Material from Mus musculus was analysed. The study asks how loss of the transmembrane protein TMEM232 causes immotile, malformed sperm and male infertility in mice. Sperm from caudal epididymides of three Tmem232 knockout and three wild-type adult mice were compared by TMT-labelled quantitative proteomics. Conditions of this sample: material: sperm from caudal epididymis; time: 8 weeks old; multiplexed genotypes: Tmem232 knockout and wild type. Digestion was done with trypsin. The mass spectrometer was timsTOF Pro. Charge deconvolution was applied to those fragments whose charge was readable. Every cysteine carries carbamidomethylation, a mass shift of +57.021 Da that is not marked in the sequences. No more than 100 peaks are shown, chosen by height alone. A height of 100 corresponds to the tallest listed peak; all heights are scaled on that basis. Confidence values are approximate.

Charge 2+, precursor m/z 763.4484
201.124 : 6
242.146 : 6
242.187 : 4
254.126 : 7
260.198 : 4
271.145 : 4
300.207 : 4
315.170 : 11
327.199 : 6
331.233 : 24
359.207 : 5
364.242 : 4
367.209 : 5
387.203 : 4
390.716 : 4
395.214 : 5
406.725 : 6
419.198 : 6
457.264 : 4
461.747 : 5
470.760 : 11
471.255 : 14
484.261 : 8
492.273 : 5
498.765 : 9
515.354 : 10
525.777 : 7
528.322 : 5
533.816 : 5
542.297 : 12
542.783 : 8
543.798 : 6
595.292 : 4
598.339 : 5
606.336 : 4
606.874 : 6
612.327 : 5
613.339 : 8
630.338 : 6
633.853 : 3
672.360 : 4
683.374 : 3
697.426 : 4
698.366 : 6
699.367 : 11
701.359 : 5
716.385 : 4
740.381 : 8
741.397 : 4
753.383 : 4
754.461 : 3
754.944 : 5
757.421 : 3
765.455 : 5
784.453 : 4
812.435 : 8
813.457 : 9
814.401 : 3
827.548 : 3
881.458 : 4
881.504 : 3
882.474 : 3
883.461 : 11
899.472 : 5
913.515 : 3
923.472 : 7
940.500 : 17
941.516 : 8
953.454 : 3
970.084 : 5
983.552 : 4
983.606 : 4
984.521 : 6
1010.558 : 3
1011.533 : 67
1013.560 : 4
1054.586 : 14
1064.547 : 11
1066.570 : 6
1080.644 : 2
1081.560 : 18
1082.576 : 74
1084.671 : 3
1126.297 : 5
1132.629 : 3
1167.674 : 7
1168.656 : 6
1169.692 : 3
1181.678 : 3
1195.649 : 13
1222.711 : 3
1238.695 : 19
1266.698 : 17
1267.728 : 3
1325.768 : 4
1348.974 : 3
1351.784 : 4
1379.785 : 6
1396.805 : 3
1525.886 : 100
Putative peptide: SINRPMLQAAIALK - confident
Monoisotopic mass: 1524.8810 Da | Error: +0.8 ppm | Intensity explained: 58% | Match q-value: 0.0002 | Precursor neutral mass: 1524.882 Da
Fragment ions: 1525.886: parent, 1082.576: b10, 1011.533: b9, 331.233: y3, 1238.695: a12, 1266.698: b12, 940.500: b8, 1054.586: a10, 1195.649: b11, 699.367: b6, 470.760: b8^2+, 315.170: b3, 1064.547: b10-H2O, 515.354: y5, 812.435: b7, 923.472: b8-NH3, 1167.674: a11, 201.124: b2, 406.725: b7^2+, 1379.785: b13, 461.747: b8-H2O^2+, 528.322: y10^2+, 598.339: b11^2+, 754.944: parent-NH3^2+, 784.453: a7, 697.426: y7-NH3, 1351.784: a13, 242.187: y2-H2O, 260.198: y2, 1325.768: y12, 633.853: b12^2+, 827.548: y8